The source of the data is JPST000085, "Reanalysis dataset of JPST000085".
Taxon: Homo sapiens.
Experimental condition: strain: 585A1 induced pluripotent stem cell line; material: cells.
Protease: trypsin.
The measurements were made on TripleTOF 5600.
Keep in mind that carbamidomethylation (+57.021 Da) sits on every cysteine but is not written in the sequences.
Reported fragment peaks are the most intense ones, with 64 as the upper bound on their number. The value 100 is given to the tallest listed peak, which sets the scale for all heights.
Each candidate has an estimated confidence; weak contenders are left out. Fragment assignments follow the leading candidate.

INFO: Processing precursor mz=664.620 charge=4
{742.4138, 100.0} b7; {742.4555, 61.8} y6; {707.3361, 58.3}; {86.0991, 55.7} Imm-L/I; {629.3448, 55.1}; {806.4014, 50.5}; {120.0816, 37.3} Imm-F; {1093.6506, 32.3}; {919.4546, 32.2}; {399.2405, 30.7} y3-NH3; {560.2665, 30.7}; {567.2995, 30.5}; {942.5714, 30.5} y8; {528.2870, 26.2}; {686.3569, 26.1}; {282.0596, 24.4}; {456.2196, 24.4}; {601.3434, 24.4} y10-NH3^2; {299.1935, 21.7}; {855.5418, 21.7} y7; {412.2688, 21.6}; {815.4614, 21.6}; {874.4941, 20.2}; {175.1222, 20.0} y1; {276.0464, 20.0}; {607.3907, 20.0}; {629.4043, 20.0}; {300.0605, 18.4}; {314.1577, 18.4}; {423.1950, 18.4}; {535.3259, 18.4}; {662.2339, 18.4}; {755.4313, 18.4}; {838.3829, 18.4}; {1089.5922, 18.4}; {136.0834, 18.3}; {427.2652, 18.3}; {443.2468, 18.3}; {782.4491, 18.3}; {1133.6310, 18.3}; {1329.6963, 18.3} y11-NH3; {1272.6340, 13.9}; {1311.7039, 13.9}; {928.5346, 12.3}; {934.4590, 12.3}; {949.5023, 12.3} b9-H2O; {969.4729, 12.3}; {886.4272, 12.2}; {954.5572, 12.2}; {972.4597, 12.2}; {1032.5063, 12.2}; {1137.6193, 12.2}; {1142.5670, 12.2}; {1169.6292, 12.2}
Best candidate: KSDQLGLPQTLQQEFSLINVQIR (confidence 60%); else none of these (confidence 40%)
Precursor neutral mass: 2654.451 Da